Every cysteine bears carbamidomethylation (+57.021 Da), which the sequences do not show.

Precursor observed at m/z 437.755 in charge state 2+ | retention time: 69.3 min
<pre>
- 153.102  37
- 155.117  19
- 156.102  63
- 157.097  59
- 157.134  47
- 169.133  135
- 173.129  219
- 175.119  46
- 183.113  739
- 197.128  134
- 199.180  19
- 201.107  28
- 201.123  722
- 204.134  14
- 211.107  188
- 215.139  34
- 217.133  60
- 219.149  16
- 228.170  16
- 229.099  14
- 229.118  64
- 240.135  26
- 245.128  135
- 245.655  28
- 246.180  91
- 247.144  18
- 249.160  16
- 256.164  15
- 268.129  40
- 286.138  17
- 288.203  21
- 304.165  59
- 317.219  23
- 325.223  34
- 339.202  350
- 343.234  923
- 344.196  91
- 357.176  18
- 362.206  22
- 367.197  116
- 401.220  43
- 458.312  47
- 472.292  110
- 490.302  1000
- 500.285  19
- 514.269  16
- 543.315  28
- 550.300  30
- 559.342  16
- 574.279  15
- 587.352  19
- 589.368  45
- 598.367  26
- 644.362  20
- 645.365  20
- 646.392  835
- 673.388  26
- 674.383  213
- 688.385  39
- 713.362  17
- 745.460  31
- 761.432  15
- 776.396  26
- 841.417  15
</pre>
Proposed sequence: EVGVFPVK - 0.99
Elemental formula: C42H67N9O11
Bonds covered: 6 of 7
Observed mass: 873.495 Da
Residues whose order the peaks leave open: V7-K8
Fragment matches:
m/z 157.10: internal VG
m/z 169.13: internal PV-28
m/z 197.13: internal PV
m/z 201.12: a2
m/z 211.11: b2-18
m/z 217.13: internal FP-28
m/z 219.15: internal VF-28
m/z 228.17: y2-18
m/z 229.12: b2
m/z 245.13: internal FP
m/z 245.66: y4^2+
m/z 246.18: y2
m/z 247.14: internal VF
m/z 256.16: internal VGV
m/z 268.13: b3-18
m/z 286.14: b3
m/z 304.17: internal GVF
m/z 325.22: y3-18
m/z 343.23: y3
m/z 344.20: internal VFP
m/z 367.20: b4-18
m/z 401.22: internal GVFP
m/z 472.29: y4-18
m/z 490.30: y4
m/z 514.27: b5-18
m/z 589.37: y5
m/z 646.39: y6
m/z 745.46: y7

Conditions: Organism(s): Aquifex aeolicus. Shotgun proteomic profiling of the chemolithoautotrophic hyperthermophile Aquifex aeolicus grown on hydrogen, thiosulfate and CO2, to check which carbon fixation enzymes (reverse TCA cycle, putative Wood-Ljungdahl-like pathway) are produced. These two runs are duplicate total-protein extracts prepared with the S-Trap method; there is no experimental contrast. Experimental condition: strain: VF5; material: cells; medium: SME mineral medium with thiosulfate under H2/CO2; time: late exponential phase; extract: total protein extract (5% SDS), S-Trap digestion. Peptides were generated by digestion with trypsin. Fragmentation was carried out by HCD, with Q Exactive as the instrument.